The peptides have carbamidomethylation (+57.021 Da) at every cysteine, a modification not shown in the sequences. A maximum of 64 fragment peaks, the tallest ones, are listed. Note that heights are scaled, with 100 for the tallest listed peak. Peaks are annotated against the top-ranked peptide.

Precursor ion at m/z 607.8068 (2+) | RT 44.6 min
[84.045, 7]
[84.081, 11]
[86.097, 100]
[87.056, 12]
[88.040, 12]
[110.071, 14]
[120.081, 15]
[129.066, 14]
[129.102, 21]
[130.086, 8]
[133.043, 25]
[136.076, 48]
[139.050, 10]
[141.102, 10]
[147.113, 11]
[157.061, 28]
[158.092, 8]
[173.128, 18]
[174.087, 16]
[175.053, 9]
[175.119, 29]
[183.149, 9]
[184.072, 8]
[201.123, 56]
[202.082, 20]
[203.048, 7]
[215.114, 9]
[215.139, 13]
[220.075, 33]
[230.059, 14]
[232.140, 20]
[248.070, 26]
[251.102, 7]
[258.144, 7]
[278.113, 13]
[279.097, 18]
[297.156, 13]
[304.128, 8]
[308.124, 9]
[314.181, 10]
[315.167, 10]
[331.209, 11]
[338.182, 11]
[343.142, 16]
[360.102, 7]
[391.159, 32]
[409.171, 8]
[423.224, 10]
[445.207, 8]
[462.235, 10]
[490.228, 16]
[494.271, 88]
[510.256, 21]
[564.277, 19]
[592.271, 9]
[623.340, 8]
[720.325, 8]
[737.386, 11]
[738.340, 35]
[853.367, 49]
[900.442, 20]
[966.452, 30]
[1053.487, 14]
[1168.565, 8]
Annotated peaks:
147.113,y1 +K
423.224,y3 +FE
510.256,y4 +S
623.340,y5 +I
737.386,y6 +N
900.442,y7 +Y
202.082,b2 +NS
315.167,b3 +I
592.271,b5 +YN
129.102,y1-H2O
130.086,y1-NH3
258.144,y2-H2O
184.072,b2-H2O
297.156,b3-H2O
87.056,a1
174.087,a2
564.277,a5
462.235,int NISF
84.045,immonium E-H2O
84.081,immonium K-NH3
86.097,immonium L/I
120.081,immonium F
136.076,immonium Y
Assignment: NSIYNISFEK, confident, 99%
Modified residues: none | Formula: C55H83N13O18 | Calculated mass: 1213.5979 Da | Precursor mass error: +0.9 ppm | Matched intensity: 35% | Backbone bonds with an ion: 7 of 9 | Termini: one end was not made by the enzyme

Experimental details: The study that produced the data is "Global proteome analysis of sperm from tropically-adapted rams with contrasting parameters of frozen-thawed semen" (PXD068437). The sample was taken from Ovis aries. Experimental condition: strain: hair sheep. Cleaved with trypsin. Data acquired on Q Exactive Plus.